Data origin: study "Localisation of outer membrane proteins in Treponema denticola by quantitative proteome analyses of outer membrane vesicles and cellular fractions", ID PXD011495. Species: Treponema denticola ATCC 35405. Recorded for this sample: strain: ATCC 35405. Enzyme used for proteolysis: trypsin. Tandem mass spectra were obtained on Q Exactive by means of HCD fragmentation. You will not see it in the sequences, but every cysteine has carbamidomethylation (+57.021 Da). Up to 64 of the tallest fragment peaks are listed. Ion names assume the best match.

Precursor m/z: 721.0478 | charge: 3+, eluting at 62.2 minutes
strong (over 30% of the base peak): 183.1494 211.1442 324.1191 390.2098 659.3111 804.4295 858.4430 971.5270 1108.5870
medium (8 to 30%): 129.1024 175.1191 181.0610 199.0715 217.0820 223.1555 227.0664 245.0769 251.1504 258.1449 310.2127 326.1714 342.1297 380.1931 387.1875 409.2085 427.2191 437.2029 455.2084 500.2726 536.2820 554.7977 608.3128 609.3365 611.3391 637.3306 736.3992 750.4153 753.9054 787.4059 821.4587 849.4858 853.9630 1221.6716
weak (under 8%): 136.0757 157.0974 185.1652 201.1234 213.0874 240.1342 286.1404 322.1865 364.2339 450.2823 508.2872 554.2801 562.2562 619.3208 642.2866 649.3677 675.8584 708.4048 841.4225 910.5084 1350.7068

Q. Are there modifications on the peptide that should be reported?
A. The answer is no.

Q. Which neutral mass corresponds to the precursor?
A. 2160.122 Da, where the mass equals 3 times (m/z − 1.00728).

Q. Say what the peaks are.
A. 175.12: y(1) +R; 390.21: y(3) +NT; 562.26: y(5) +GD; 659.31: y(6) +P; 787.41: y(7) +K; 858.44: y(8) +A; 971.53: y(9) +I; 1108.59: y(10) +H; 554.80: y(10)++; 1221.67: y(11) +L; 611.34: y(11)++; 1350.71: y(12) +E; 675.86: y(12)++; 753.91: y(14)++ +GV; 804.43: y(15)++ +T; 853.96: y(16)++ +V; 910.51: y(17)++ +L; 245.08: b(2) +ED; 342.13: b(3) +P; 554.28: b(5) +LV; 642.29: y(6)-NH3; 841.42: y(8)-NH3; 227.07: b(2)-H2O; 324.12: b(3)-H2O; 437.20: b(4)-H2O; 217.08: a(2); 129.10: int. GV-CO; 157.10: int. GV; 183.15: int. PL-CO; 201.12: int. VT; 211.14: int. PL; 213.09: int. DP; 223.16: int. LH-CO; 240.13: int. VTG-H2O; 251.15: int. LH; 258.14: int. VTG; 286.14: int. GVE; 310.21: int. PLV; 322.19: int. HIA; 326.17: int. DPL; 364.23: int. LHI; 380.19: int. ELH; 387.19: int. TGVE; 450.28: int. HIAK

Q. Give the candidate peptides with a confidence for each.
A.
  EDPLVTGVELHIAKPGDNTR (confidence 99%)

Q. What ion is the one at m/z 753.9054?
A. It is y(14)++ at m/z 753.9054: the last 14 residues (GVELHIAKPGDNTR), charge 2+.

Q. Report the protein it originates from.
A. Glycine reductase complex proprotein GrdE2 (grdE-2, Q73KU7), residues 39 to 58.